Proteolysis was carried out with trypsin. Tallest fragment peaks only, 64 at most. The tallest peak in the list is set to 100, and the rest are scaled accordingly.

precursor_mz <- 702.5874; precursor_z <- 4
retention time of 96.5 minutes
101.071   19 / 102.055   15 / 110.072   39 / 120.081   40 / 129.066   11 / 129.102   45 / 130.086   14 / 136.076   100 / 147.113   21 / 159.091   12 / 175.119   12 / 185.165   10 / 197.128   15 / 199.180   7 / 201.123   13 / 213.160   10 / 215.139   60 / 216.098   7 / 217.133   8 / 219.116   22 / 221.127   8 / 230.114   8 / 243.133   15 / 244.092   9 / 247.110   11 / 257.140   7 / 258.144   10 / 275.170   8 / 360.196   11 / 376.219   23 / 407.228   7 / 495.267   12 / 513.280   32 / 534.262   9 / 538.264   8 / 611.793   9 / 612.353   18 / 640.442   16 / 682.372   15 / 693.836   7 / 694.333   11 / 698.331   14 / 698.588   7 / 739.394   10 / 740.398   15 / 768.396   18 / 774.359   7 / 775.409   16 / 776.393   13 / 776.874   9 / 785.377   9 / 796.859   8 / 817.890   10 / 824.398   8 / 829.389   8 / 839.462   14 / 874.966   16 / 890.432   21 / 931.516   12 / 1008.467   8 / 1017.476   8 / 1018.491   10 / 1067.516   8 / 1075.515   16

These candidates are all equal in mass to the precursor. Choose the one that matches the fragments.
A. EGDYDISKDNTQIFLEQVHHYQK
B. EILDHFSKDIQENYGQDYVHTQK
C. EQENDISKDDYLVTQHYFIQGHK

B, EILDHFSKDIQENYGQDYVHTQK. Matched b and y ions: 2 for A, 13 for B and 1 for C.

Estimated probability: 99%
Fragment ions:
- 147.11: y1 +K
- 275.17: y2 +Q
- 376.22: y3 +T
- 513.28: y4 +H
- 257.14: y4++
- 612.35: y5 +V
- 775.41: y6 +Y
- 890.43: y7 +D
- 1018.49: y8 +Q
- 1075.52: y9 +G
- 538.26: y9++
- 243.13: b2 +EI
- 785.38: b13++
- 129.10: y1-H2O
- 130.09: y1-NH3
- 258.14: y2-NH3
- 495.27: y4-H2O
- 796.86: y13-NH3++
- 824.40: b7-H2O
- 1067.52: b9-H2O
- 534.26: b9-H2O++
- 776.87: b13-NH3++
- 1008.47: b17-NH3++
- 102.06: a1
- 215.14: a2
- 698.33: prec-NH3++++
- 216.10: int(EN-CO)
- 230.11: int(TQ)
- 244.09: int(EN)
- 101.07: Imm-Q
- 110.07: Imm-H
- 120.08: Imm-F
- 136.08: Imm-Y
- 698.59: prec-NH3++++ isotope